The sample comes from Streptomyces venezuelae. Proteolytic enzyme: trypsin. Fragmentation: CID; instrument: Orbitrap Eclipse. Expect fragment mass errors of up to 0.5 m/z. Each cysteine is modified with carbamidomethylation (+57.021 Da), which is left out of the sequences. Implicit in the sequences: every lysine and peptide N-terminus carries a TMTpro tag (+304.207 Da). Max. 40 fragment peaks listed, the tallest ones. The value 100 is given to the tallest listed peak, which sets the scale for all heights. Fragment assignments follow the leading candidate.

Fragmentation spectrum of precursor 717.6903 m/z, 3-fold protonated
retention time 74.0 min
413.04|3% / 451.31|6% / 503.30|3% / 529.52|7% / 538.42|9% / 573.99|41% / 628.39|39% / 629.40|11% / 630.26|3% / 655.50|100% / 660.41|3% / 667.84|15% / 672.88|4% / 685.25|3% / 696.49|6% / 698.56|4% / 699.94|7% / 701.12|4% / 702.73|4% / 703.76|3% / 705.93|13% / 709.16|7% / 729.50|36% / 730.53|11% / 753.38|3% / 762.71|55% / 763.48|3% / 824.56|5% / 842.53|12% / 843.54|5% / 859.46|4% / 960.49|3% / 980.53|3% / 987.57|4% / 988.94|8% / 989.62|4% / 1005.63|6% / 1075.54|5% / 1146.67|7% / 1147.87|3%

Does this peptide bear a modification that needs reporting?
No modifications to list.

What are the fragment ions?
y5 at 628.39; y6 +T at 729.50; y7 +L at 842.53; y8 +Y at 1005.63; y8^2+ at 503.30; b3 +DFE at 696.49; b4 +Y at 859.46; b5 +T at 960.49; b6 +D at 1075.54; b6^2+ at 538.42; b7 +A at 1146.67; b7^2+ at 573.99; b8^2+ +Y at 655.50; b10^2+ +LT at 762.71; y7-18 at 824.56; y8-18 at 987.57; b10-18^2+ at 753.38; y5 13C at 629.40; y6 13C at 730.53; y7 13C at 843.54

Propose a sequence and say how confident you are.
- DFEYTDAYLTPEQVR [very strong]